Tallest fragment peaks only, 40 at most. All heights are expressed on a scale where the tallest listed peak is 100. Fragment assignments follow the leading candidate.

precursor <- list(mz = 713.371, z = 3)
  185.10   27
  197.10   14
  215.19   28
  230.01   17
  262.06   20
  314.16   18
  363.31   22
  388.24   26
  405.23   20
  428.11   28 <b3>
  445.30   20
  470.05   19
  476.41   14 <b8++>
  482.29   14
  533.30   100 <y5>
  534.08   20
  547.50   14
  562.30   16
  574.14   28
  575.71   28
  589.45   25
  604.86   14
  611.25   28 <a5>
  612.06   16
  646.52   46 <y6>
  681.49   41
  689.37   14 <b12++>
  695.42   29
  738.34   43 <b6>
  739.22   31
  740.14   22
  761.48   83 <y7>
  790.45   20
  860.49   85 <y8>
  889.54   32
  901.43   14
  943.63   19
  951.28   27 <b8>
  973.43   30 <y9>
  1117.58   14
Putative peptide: IFS[Phospho]PNVVNLTLVDLPGMTK
Conf.: 98%
Modified residues: phosphorylation on S3
Share of listed intensity explained: 44%
Backbone bonds with an ion: 8 of 18
From protein: Dynamin-1-like protein (DNM1L, O00429)
Location: 134-152
Species: Homo sapiens
Residues the ladder does not order: I1-S3, P4-V6, V7-N8, L9-T10, P15-K19

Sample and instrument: Species: Homo sapiens. SDS-PAGE gel bands reduced (TCEP), alkylated (iodoacetamide), in-gel trypsin digested; nanoAcquity UPLC on CSH C18, 60 min gradient; Orbitrap Fusion top-speed DDA, Orbitrap MS1 at 240,000, HCD with ion trap MS/MS. Conditions of this sample: material: purified recombinant Drp1 protein; extract: in-gel trypsin digest. The data come from Orbitrap Fusion. Fragments were measured at unit resolution, so match them within 0.5 m/z.